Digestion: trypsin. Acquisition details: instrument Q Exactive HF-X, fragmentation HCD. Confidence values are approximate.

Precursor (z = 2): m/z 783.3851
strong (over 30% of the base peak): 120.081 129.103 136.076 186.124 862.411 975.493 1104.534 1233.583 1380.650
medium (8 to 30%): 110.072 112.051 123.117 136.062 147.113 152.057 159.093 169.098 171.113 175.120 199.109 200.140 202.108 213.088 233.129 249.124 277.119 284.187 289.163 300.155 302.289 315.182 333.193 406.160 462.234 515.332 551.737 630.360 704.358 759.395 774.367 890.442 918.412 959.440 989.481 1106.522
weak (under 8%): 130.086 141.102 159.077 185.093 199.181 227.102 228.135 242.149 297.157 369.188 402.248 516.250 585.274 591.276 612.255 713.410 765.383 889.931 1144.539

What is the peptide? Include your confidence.
* GKFEELCEDLINR - very strong

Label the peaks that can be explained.
120.08 imm. F, 186.12 b2, 862.41 y7, 975.49 y8, 1380.65 y11, 1233.58 y10, 1104.53 y9, 175.12 y1, 515.33 y4, 333.19 b3, 315.18 b3-H2O, 277.12 int FE, 406.16 int FEE, 462.23 b4, 759.40 y6, 200.14 int IN-CO, 289.16 y2, 918.41 b8-H2O, 630.36 y5, 249.12 int FE-CO, 169.10 b2-NH3, 704.36 b6, 591.28 b5, 228.14 int IN, 402.25 y3

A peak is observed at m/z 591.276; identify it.
m/z 591.276 represents b5, namely the first 5 residues (GKFEE), charge 1+.